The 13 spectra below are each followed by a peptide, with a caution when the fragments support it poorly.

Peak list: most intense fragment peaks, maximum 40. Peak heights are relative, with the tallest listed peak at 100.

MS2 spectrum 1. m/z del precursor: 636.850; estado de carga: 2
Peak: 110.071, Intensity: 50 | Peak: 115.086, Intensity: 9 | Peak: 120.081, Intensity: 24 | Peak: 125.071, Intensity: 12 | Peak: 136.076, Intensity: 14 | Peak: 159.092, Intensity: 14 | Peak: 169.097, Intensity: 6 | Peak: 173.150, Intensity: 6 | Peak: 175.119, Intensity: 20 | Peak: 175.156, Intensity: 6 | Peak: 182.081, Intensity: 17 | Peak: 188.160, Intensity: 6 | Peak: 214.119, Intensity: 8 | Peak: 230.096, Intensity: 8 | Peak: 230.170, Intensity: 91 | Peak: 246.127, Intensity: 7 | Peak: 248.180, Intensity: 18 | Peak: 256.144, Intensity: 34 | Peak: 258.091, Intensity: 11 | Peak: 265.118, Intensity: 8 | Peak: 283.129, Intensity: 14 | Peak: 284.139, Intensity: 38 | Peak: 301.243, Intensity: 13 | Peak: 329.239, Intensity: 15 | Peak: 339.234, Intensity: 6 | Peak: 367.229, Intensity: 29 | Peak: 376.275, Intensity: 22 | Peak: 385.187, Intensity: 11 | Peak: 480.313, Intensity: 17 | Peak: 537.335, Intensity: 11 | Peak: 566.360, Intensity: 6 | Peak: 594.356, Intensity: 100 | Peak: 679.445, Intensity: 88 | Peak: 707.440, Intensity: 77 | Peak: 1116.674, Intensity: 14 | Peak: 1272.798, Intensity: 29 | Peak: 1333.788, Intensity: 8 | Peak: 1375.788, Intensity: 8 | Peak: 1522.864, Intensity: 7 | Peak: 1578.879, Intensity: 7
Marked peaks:
182.08,y1+
283.13,y2+
367.23,b1+
480.31,b2+
537.34,b3+
594.36,b4+
707.44,b5+
265.12,y2-H2O+
339.23,a1+
566.36,a4+
679.45,a5+
256.14,internal PW-CO
284.14,internal PW
385.19,internal PWT
110.07,imm(H)
136.08,imm(Y)
159.09,imm(W)
230.17,intact tag
Possible peptides:
#1 [TMT6plex]-HLGGIPWTY | firm
Monoisotopic mass: 1271.6865 Da | Intensity explained: 70% | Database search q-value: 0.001 | Taxon: Homo sapiens | Peptide ends: one end was not made by the enzyme

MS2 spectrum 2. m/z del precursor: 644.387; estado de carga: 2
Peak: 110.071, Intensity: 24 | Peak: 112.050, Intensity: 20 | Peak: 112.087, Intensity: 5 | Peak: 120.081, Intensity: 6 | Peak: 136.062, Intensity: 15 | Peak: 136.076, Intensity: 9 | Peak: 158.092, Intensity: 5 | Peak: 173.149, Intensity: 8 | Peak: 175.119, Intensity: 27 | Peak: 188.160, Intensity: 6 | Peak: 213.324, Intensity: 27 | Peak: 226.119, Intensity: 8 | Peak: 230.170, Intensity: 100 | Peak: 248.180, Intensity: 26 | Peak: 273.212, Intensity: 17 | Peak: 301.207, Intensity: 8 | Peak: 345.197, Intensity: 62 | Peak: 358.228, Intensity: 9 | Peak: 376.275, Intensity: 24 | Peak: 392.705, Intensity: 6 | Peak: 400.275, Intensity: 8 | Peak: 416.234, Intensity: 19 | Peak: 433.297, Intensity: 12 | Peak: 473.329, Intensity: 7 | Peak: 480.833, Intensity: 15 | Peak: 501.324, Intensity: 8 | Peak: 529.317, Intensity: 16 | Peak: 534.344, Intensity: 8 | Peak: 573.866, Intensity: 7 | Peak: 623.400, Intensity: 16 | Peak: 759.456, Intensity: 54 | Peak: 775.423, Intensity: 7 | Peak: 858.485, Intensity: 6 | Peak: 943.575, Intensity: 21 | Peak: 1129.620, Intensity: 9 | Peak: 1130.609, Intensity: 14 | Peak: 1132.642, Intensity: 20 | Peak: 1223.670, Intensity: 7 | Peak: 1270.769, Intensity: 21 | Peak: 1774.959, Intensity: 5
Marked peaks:
376.28,y1+
433.30,y2+
534.34,y3+
759.46,y5+
943.58,y7+
345.20,b1+
416.23,b2+
529.32,b3+
501.32,a3+
230.17,intact tag
Possible peptides:
#1 [TMT6plex]-N[Deamidated]AIPQTGK[TMT6plex] | firm
Monoisotopic mass: 1286.7600 Da | Intensity explained: 47% | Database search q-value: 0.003 | Taxon: Homo sapiens

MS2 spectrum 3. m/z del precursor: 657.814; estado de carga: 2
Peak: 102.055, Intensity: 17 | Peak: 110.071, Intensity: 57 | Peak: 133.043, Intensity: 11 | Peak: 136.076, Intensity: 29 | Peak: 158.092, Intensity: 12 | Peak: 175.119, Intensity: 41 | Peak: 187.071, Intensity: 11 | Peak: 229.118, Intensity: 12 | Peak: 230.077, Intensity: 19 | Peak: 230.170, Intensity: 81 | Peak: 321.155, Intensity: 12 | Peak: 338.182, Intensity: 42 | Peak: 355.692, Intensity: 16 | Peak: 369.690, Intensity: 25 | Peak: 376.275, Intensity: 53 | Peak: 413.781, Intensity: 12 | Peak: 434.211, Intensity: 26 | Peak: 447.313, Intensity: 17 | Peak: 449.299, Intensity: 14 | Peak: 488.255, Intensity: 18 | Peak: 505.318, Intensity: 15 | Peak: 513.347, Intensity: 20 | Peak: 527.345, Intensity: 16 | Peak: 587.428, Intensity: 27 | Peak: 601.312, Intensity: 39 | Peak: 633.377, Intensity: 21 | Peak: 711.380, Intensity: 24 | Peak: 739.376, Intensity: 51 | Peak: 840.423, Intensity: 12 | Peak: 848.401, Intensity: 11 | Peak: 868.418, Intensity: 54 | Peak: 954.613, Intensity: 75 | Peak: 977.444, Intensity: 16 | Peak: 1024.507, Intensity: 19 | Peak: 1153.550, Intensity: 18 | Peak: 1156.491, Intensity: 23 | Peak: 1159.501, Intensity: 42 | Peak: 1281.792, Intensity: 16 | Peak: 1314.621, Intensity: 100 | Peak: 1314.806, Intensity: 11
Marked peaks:
175.12,y1+
338.18,y2+
488.26,b2+
848.40,b5+
977.44,b6+
158.09,y1-NH3+
321.16,y2-NH3+
1314.62,prec+
102.06,imm(E)
133.04,imm(C(cam))
136.08,imm(Y)
230.17,intact tag
Possible peptides:
#1 [TMT6plex]-EELC[Carbamidomethyl]SEYR | firm
Monoisotopic mass: 1313.6125 Da | Intensity explained: 34% | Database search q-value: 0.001 | Taxon: Homo sapiens | Peptide ends: one end was not made by the enzyme

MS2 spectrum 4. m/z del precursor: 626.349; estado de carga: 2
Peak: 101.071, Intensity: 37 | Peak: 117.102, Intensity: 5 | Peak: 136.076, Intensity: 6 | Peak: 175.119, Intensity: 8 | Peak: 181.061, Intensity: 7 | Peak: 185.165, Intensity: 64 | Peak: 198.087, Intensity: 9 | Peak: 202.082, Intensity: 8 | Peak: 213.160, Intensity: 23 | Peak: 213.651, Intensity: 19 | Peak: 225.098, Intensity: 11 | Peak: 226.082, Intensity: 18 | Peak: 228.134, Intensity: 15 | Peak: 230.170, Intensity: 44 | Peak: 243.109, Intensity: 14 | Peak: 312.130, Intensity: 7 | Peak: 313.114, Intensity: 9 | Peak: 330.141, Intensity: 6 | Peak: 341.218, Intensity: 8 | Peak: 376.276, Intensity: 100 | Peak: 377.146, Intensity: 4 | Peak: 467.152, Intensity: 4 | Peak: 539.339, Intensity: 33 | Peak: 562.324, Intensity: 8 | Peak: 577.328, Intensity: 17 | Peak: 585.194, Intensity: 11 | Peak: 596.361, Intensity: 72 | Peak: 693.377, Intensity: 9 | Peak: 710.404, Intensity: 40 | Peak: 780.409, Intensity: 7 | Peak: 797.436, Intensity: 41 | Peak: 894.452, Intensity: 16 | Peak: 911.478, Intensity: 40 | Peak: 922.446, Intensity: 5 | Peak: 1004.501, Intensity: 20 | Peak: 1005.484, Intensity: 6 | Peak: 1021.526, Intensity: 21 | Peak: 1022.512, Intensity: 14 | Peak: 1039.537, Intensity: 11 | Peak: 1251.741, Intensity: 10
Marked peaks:
376.28,y1+
539.34,y2+
596.36,y3+
710.40,y4+
797.44,y5+
911.48,y6+
1039.54,y7+
213.16,b2+
341.22,b3+
693.38,y4-NH3+
780.41,y5-NH3+
894.45,y6-NH3+
1021.53,y7-H2O+
1022.51,y7-NH3+
185.17,a2+
202.08,internal NS
228.13,internal VQ
243.11,internal QN
312.13,internal QNS-H2O
330.14,internal QNS
101.07,imm(Q)
136.08,imm(Y)
230.17,intact tag
Possible peptides:
#1 IVQNSNGYK[TMT6plex] | firm
Monoisotopic mass: 1250.6822 Da | Intensity explained: 79% | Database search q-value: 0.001 | Taxon: Homo sapiens

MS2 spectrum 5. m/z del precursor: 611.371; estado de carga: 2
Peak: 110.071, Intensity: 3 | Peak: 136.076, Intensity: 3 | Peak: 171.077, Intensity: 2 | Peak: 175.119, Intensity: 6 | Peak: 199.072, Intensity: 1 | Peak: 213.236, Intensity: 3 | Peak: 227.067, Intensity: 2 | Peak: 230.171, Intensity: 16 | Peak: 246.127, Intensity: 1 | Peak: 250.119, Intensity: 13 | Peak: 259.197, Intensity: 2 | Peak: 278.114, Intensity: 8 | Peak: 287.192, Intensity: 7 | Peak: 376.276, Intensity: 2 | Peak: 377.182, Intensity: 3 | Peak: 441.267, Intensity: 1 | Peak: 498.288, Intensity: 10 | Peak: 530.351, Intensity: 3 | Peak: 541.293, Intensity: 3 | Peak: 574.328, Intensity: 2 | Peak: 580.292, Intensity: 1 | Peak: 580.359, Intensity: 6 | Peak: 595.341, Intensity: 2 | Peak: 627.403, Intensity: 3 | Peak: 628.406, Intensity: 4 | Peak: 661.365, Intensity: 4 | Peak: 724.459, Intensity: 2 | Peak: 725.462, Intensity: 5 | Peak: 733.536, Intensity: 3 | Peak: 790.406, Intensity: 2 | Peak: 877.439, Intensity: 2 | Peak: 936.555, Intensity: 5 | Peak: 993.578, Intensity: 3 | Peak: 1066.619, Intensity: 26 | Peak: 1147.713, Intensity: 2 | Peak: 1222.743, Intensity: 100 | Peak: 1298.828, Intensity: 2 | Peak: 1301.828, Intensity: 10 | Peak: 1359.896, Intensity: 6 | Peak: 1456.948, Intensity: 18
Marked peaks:
376.28,y1+
530.35,y3+
627.40,y4+
724.46,y5+
287.19,b1+
441.27,b3+
498.29,b4+
595.34,b5+
259.20,a1+
230.17,intact tag
Possible peptides:
#1 [TMT6plex]-GPGGPPGPK[TMT6plex] | good
Monoisotopic mass: 1220.7283 Da | Intensity explained: 16% | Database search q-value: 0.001 | Taxon: Homo sapiens | Peptide ends: one end was not made by the enzyme

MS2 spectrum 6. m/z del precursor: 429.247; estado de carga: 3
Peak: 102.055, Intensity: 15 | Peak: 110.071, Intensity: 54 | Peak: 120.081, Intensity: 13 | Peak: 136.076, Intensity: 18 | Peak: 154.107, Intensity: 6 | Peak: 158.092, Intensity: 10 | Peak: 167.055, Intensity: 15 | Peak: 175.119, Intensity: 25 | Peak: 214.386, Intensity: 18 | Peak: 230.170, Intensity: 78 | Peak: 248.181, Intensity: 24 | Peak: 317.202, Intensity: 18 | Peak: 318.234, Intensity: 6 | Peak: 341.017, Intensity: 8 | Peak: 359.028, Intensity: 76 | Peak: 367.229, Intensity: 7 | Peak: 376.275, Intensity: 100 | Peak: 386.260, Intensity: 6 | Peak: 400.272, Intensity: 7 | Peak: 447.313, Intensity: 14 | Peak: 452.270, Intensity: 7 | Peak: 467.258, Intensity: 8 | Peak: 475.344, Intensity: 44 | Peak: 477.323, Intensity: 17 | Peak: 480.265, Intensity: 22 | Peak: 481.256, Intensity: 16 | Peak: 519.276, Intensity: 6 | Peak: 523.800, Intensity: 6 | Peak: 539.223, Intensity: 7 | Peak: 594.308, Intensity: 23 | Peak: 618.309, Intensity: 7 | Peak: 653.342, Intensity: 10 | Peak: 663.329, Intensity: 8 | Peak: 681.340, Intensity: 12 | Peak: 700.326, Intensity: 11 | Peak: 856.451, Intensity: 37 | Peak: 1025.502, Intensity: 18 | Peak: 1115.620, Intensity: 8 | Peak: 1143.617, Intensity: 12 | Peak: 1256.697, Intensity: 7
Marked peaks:
376.28,y1+
475.34,y2+
317.20,b1+
480.27,b2+
594.31,b3+
681.34,b4+
663.33,b4-H2O+
452.27,a2+
653.34,a4+
102.06,imm(E)
136.08,imm(Y)
230.17,intact tag
Possible peptides:
#1 [TMT6plex]-SYNSEVK[TMT6plex] via the M+1 peak | firm
Monoisotopic mass: 1283.7127 Da | Intensity explained: 44% | Taxon: Homo sapiens

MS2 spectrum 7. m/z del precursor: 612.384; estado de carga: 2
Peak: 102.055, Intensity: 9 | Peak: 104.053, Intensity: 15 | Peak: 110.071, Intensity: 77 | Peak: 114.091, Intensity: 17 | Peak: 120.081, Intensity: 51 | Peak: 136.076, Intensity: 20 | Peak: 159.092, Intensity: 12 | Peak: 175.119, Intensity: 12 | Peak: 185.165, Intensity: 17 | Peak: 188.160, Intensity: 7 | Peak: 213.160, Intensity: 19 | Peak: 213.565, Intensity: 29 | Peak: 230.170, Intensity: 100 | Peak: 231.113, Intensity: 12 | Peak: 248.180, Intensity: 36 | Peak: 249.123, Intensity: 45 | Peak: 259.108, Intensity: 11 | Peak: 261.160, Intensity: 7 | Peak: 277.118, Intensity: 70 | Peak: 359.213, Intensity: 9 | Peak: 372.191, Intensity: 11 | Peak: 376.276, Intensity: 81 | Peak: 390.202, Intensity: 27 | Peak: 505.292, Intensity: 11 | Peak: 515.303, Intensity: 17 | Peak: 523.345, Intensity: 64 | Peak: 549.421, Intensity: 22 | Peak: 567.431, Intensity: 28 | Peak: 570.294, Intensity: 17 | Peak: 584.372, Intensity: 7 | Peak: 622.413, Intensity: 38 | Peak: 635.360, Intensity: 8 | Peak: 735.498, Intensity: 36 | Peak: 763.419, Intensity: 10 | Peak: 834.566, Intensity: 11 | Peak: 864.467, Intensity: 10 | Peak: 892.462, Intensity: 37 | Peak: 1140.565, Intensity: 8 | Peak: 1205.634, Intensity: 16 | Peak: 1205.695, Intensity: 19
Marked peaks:
376.28,y1+
523.35,y2+
622.41,y3+
735.50,y4+
834.57,y5+
277.12,b2+
390.20,b3+
259.11,b2-H2O+
372.19,b3-H2O+
102.06,a1+
249.12,a2+
185.17,internal LV-CO
213.16,internal LV
261.16,internal FL
120.08,imm(F)
230.17,intact tag
Possible peptides:
#1 EFLVLVFK[TMT6plex] | firm
Monoisotopic mass: 1222.7528 Da | Intensity explained: 57% | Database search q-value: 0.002 | Taxon: Homo sapiens

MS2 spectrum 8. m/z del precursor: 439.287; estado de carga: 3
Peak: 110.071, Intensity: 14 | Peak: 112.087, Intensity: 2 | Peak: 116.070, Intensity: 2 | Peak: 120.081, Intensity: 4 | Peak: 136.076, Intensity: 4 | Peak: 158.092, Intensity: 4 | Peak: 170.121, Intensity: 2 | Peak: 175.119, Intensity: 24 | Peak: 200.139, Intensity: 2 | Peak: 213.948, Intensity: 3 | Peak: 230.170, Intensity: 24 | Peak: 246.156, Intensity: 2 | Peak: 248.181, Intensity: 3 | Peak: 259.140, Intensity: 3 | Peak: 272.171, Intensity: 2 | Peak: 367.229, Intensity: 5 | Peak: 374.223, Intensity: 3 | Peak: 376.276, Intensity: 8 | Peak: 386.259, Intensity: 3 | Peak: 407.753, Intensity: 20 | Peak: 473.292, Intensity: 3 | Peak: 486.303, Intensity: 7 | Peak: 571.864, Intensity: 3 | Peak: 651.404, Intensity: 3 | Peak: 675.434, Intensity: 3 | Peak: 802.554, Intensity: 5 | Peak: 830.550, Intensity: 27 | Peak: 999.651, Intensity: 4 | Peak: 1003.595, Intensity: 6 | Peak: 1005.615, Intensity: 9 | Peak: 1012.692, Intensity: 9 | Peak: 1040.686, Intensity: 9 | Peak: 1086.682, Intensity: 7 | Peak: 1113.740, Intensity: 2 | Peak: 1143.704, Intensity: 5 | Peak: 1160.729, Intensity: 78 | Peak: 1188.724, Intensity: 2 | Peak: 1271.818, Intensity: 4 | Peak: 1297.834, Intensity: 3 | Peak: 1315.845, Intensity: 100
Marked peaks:
175.12,y1+
486.30,y4+
999.65,y7+
374.22,b2+
473.29,b3+
830.55,b4+
1040.69,b6+
158.09,y1-NH3+
259.14,y2-NH3+
802.55,a4+
1012.69,a6+
1315.85,prec+
112.09,imm(R-NH3)
230.17,intact tag
Possible peptides:
#1 [TMT6plex]-SGVK[TMT6plex]PLTR | firm
Monoisotopic mass: 1314.8389 Da | Intensity explained: 53% | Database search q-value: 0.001 | Taxon: Homo sapiens | Peptide ends: one end was not made by the enzyme

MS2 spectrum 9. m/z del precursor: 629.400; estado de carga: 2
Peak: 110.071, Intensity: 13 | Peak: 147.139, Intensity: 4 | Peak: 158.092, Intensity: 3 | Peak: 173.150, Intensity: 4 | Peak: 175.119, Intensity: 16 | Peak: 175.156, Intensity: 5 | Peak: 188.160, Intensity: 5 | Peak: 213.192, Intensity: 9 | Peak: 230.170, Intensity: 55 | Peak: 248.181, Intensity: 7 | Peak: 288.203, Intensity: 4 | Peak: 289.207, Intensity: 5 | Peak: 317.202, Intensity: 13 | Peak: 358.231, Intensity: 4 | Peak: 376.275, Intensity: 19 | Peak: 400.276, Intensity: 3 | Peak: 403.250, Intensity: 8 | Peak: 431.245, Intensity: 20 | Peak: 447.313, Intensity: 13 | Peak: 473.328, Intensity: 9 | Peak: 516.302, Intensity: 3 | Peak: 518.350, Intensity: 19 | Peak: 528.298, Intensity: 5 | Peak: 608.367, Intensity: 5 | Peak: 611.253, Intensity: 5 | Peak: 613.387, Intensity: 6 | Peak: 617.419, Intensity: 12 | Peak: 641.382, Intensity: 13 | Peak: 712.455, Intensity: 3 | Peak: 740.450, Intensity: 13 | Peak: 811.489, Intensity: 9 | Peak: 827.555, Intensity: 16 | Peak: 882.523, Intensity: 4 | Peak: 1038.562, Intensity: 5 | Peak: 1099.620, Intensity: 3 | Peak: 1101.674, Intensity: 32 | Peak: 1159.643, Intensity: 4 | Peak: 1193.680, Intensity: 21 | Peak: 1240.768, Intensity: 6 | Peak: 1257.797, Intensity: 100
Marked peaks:
376.28,y1+
447.31,y2+
518.35,y3+
617.42,y4+
827.56,y6+
317.20,b1+
431.25,b2+
528.30,b3+
641.38,b4+
740.45,b5+
811.49,b6+
882.52,b7+
289.21,a1+
403.25,a2+
613.39,a4+
712.46,a5+
1257.80,prec+
230.17,intact tag
Possible peptides:
#1 [TMT6plex]-SNPLVAAK[TMT6plex] | firm
Monoisotopic mass: 1256.7858 Da | Intensity explained: 66% | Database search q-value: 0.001 | Taxon: Homo sapiens | Peptide ends: one end was not made by the enzyme

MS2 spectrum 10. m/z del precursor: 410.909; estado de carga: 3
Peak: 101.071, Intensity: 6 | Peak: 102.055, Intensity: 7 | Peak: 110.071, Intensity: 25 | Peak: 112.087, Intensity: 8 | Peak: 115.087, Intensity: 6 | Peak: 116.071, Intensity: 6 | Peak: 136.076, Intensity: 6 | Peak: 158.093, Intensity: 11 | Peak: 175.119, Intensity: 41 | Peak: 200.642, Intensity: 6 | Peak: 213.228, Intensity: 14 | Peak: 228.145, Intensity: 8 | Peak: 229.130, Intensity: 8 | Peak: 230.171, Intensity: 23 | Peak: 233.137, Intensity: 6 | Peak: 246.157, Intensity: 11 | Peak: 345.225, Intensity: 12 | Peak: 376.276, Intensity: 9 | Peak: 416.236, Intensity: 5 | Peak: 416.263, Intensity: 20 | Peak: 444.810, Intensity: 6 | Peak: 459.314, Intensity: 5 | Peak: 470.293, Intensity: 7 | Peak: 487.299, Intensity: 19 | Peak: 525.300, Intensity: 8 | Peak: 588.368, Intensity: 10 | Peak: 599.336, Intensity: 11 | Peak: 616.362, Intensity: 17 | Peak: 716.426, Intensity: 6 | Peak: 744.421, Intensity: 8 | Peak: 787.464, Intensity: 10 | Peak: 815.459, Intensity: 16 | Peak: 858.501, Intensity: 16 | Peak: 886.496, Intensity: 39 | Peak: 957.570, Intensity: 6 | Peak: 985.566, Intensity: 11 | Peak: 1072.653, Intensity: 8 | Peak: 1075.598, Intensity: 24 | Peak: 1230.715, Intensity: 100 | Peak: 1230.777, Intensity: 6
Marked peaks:
175.12,y1+
246.16,y2+
345.23,y3+
416.26,y4+
487.30,y5+
616.36,b3+
744.42,b4+
815.46,b5+
886.50,b6+
985.57,b7+
158.09,y1-NH3+
228.15,y2-H2O+
229.13,y2-NH3+
470.29,b2-NH3+
599.34,b3-NH3+
588.37,a3+
716.43,a4+
787.46,a5+
858.50,a6+
957.57,a7+
1230.72,prec+
101.07,imm(Q)
102.06,imm(E)
112.09,imm(R-NH3)
230.17,intact tag
Possible peptides:
#1 [TMT6plex]-RTEQAAVAR | firm
Monoisotopic mass: 1229.7043 Da | Intensity explained: 76% | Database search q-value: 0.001 | Taxon: Homo sapiens | Peptide ends: one end was not made by the enzyme

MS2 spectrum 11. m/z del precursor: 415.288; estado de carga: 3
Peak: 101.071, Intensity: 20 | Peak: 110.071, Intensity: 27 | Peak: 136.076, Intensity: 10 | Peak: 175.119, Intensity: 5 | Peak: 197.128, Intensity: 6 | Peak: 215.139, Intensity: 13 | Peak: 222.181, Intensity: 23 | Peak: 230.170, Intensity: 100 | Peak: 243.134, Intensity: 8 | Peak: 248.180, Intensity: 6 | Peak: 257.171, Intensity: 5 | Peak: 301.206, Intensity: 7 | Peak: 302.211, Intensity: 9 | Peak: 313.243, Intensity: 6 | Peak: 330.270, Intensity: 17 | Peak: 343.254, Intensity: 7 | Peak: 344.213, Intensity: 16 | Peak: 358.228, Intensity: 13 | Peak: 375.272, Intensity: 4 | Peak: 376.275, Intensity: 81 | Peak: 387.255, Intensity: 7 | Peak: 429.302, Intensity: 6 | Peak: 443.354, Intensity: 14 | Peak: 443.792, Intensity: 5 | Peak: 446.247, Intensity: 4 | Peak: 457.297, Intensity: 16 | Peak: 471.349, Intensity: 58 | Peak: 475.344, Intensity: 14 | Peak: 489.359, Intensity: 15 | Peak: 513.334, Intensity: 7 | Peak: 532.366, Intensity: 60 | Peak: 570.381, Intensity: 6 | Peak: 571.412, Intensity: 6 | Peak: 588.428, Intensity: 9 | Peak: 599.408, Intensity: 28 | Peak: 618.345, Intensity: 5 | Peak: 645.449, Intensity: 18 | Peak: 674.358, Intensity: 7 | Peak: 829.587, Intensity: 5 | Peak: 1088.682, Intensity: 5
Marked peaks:
376.28,y1+
475.34,y2+
302.21,y3++
387.26,y5++
443.79,y6++
471.35,b2+
330.27,a1+
443.35,a2+
101.07,imm(Q)
230.17,intact tag
Possible peptides:
#1 K[TMT6plex]LGIQVK[TMT6plex] | speculative
#2 K[TMT6plex]IGLQVK[TMT6plex] | speculative

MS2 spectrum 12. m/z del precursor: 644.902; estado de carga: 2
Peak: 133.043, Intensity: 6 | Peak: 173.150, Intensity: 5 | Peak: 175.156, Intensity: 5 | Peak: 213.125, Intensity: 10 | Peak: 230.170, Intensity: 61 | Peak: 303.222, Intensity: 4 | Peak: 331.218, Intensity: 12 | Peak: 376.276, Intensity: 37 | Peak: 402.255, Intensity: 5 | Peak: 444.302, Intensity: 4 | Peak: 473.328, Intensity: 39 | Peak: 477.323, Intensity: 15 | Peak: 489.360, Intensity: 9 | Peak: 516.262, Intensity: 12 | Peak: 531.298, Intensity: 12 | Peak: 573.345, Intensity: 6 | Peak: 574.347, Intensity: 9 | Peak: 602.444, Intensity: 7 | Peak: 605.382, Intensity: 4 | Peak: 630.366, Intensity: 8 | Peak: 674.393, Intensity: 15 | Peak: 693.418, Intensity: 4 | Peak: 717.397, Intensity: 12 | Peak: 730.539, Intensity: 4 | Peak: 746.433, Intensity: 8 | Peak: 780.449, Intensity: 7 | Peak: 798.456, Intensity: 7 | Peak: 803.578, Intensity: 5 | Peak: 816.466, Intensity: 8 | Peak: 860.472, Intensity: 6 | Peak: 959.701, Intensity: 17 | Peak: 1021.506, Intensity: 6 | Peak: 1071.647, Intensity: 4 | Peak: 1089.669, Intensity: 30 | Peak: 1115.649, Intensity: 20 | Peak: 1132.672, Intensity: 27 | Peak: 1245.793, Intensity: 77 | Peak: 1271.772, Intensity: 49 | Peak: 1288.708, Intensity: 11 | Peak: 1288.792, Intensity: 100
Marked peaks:
376.28,y1+
473.33,y2+
331.22,b1+
402.26,b2+
531.30,b3+
630.37,b4+
717.40,b5+
816.47,b6+
798.46,b6-H2O+
303.22,a1+
1288.79,prec+
230.17,intact tag
Possible peptides:
#1 [TMT6plex]-TAEVSVPK[TMT6plex] | good
Monoisotopic mass: 1287.7804 Da | Intensity explained: 44% | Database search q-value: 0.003 | Taxon: Homo sapiens | Peptide ends: one end was not made by the enzyme

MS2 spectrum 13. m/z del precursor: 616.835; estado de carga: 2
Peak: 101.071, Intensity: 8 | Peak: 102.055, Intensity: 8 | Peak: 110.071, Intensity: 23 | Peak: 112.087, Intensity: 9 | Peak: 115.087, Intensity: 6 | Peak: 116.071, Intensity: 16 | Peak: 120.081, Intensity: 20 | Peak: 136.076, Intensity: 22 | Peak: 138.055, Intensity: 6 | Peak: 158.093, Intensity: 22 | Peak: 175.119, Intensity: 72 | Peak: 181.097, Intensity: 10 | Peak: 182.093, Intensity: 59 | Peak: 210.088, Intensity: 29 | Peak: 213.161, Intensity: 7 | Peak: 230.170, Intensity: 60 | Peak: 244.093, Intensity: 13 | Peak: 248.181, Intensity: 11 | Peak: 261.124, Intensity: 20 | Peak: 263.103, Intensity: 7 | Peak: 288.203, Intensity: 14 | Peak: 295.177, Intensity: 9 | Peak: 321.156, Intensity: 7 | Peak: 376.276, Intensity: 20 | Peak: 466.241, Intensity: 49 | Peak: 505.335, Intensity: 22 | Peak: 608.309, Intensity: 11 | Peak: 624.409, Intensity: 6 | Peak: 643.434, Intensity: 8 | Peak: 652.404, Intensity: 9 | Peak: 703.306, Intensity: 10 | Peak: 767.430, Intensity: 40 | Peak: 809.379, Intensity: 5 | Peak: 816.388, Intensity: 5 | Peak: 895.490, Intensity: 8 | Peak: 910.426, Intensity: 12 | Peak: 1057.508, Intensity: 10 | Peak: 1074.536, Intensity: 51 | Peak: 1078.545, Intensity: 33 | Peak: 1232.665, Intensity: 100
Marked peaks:
175.12,y1+
466.24,y3+
505.34,b2+
652.40,b3+
767.43,b4+
895.49,b5+
158.09,y1-NH3+
321.16,y2-NH3+
624.41,a3+
1232.67,prec+
101.07,imm(Q)
112.09,imm(R-NH3)
120.08,imm(F)
136.08,imm(Y)
230.17,intact tag
Possible peptides:
#1 K[TMT6plex]FFDQYR | tentative
#2 [TMT6plex]-KFFDQYR | speculative

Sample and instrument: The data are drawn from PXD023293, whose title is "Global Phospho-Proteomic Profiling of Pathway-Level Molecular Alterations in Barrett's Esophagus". The sample under study is from Homo sapiens. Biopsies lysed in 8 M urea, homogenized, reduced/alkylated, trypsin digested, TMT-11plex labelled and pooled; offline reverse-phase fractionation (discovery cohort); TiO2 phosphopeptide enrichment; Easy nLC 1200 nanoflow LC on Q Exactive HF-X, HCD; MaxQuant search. The digest was prepared with trypsin. Acquisition instrument: Q Exactive HF-X. Where isotope peaks gave a fragment's charge, it was converted to its singly charged m/z.